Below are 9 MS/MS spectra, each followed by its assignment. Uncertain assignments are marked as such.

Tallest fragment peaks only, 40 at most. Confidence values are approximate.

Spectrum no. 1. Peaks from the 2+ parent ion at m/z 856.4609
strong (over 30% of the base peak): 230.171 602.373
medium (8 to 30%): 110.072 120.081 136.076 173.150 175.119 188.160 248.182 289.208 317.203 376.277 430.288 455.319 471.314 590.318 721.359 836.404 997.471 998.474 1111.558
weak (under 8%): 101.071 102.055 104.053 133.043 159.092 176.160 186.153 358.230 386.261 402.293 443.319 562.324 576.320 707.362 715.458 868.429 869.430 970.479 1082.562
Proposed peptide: (tmt)-SLC(cam)MFEIPK(tmt)E
Match confidence: high
What each peak is:
* 602.373 = y3
* 715.458 = y4
* 317.203 = b1
* 430.288 = b2
* 590.318 = b3
* 721.359 = b4
* 868.429 = b5
* 997.471 = b6
* 289.208 = a1
* 402.293 = a2
* 562.324 = a3
* 102.055 = imm E
* 104.053 = imm M
* 120.081 = imm F
* 133.043 = imm C(cam)
* 230.171 = whole tag

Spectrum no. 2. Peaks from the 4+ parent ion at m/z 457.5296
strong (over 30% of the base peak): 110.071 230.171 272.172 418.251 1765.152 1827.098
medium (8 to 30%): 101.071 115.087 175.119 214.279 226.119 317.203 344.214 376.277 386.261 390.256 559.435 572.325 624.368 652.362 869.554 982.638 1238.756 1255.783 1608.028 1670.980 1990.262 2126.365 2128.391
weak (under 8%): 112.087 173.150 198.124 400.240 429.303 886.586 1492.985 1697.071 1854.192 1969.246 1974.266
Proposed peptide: (tmt)-NIDQQIK(tmt)TRPR
Match confidence: high
What each peak is:
* 175.119 = y1
* 272.172 = y2
* 886.586 = y5
* 1255.783 = y8
* 344.214 = b1
* 572.325 = b3
* 869.554 = y5-NH3
* 982.638 = y6-NH3
* 1238.756 = y8-NH3
* 429.303 = a2
* 1827.098 = precursor
* 101.071 = imm Q
* 112.087 = imm R-NH3
* 230.171 = whole tag

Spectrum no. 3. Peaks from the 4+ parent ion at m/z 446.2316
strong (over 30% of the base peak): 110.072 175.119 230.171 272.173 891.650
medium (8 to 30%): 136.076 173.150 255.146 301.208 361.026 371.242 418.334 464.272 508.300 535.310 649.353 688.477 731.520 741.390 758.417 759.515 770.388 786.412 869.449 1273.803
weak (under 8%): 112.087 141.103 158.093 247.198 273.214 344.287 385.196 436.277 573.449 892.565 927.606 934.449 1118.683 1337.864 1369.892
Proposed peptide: (tmt)-AYANHM(ox)INNHVPR
Match confidence: high
What each peak is:
* 175.119 = y1
* 272.173 = y2
* 371.242 = y3
* 508.300 = y4
* 301.208 = b1
* 464.272 = b2
* 535.310 = b3
* 649.353 = b4
* 786.412 = b5
* 158.093 = y1-NH3
* 255.146 = y2-NH3
* 385.196 = b5-NH3^2
* 869.449 = b6-CH4SO
* 273.214 = a1
* 436.277 = a2
* 758.417 = a5
* 110.072 = imm H
* 112.087 = imm R-NH3
* 136.076 = imm Y
* 230.171 = whole tag

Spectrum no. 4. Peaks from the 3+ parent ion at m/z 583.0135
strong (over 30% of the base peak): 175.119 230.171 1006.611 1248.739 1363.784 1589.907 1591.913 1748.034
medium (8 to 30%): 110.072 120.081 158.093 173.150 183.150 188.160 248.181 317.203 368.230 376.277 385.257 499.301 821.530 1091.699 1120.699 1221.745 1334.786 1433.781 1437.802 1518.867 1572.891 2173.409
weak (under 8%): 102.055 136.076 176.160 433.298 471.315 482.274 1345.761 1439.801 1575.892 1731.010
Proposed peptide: (tmt)-SFK(tmt)ANLENPIR
Match confidence: high
What each peak is:
* 175.119 = y1
* 385.257 = y3
* 499.301 = y4
* 317.203 = b1
* 821.530 = b3
* 1006.611 = b5
* 1248.739 = b7
* 158.093 = y1-NH3
* 368.230 = y3-NH3
* 482.274 = y4-NH3
* 1345.761 = b8-NH3
* 102.055 = imm E
* 120.081 = imm F
* 230.171 = whole tag

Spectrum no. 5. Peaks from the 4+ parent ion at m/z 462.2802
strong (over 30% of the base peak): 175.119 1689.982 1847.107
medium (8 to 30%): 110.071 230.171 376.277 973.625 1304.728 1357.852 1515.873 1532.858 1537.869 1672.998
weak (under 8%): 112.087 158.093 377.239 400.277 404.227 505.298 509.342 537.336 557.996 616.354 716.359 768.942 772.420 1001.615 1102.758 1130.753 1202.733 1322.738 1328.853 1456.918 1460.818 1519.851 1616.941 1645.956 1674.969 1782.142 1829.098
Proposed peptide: (tmt)-GK(tmt)EK(tmt)PEVTDR
Match confidence: low
What each peak is:
* 175.119 = y1
* 716.359 = y6
* 1130.753 = b4
* 557.996 = b9^3
* 158.093 = y1-NH3
* 1102.758 = a4
* 112.087 = imm R-NH3
* 230.171 = whole tag

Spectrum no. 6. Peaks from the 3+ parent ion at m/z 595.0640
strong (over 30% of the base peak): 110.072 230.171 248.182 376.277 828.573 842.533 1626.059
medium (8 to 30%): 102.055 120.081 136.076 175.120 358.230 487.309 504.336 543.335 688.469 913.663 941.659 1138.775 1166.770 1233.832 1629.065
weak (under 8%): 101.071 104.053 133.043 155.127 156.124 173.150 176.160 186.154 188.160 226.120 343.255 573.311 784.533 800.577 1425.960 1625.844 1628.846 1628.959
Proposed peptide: (tmt)-QLK(tmt)LPQIQK(tmt)
Match confidence: high
What each peak is:
* 376.277 = y1
* 504.336 = y2
* 842.533 = y5
* 1425.960 = y8
* 358.230 = b1
* 828.573 = b3
* 941.659 = b4
* 1166.770 = b6
* 487.309 = y2-NH3
* 800.577 = a3
* 913.663 = a4
* 1138.775 = a6
* 101.071 = imm Q
* 230.171 = whole tag

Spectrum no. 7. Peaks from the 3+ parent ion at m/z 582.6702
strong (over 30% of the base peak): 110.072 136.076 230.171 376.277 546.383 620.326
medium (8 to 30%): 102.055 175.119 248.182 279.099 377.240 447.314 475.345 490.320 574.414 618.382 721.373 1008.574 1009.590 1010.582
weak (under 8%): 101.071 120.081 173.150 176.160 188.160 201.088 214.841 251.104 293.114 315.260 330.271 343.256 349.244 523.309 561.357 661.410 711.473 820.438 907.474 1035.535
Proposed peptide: (tmt)-FQDTVSQHVVK(tmt)
Match confidence: high
What each peak is:
* 376.277 = y1
* 475.345 = y2
* 574.414 = y3
* 711.473 = y4
* 377.240 = b1
* 620.326 = b3
* 721.373 = b4
* 820.438 = b5
* 907.474 = b6
* 1035.535 = b7
* 349.244 = a1
* 101.071 = imm Q
* 110.072 = imm H
* 120.081 = imm F
* 230.171 = whole tag

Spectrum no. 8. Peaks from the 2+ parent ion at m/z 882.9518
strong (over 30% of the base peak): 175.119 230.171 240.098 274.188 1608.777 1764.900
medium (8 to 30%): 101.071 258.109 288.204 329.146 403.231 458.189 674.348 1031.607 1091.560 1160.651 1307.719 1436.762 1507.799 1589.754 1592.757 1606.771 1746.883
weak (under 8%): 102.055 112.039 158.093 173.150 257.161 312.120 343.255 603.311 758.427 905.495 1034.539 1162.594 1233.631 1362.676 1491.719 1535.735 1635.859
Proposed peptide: (ac)-SQAEFEK(tmt)AAEEVR
Match confidence: high
What each peak is:
* 175.119 = y1
* 274.188 = y2
* 403.231 = y3
* 603.311 = y5
* 674.348 = y6
* 1031.607 = y7
* 1160.651 = y8
* 1307.719 = y9
* 1436.762 = y10
* 1507.799 = y11
* 1635.859 = y12
* 258.109 = b2
* 329.146 = b3
* 458.189 = b4
* 1091.560 = b7
* 1162.594 = b8
* 1233.631 = b9
* 1362.676 = b10
* 1491.719 = b11
* 158.093 = y1-NH3
* 257.161 = y2-NH3
* 240.098 = b2-H2O
* 312.120 = b3-NH3
* 102.055 = a1
* 1764.900 = precursor
* 101.071 = imm Q
* 230.171 = whole tag

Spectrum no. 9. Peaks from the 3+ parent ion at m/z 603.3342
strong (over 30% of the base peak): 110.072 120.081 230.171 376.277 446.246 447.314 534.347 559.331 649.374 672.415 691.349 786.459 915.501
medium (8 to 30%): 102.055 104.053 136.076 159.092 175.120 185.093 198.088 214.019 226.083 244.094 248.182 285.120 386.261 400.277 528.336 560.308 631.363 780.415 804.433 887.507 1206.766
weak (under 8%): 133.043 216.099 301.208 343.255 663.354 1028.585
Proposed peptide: (tmt)-SELLNELMDSAK(tmt)
Match confidence: high
What each peak is:
* 376.277 = y1
* 447.314 = y2
* 534.347 = y3
* 649.374 = y4
* 780.415 = y5
* 446.246 = b2
* 559.331 = b3
* 672.415 = b4
* 786.459 = b5
* 915.501 = b6
* 1028.585 = b7
* 631.363 = y4-H2O
* 887.507 = a6
* 216.099 = internal NE-CO
* 226.083 = internal NE-H2O
* 244.094 = internal NE
* 102.055 = imm E
* 104.053 = imm M
* 230.171 = whole tag

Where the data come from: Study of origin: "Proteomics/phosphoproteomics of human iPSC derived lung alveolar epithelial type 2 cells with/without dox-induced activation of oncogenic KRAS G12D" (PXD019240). The sample comes from Homo sapiens. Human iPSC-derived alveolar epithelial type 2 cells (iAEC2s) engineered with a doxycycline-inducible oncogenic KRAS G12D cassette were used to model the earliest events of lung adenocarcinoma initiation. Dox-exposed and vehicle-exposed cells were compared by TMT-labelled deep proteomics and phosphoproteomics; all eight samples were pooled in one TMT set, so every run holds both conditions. The protease here was trypsin. What were the spectra measured on? Q Exactive HF-X. Peaks come from MaxQuant's processed lists, in which most multiply charged fragments are given as 1+.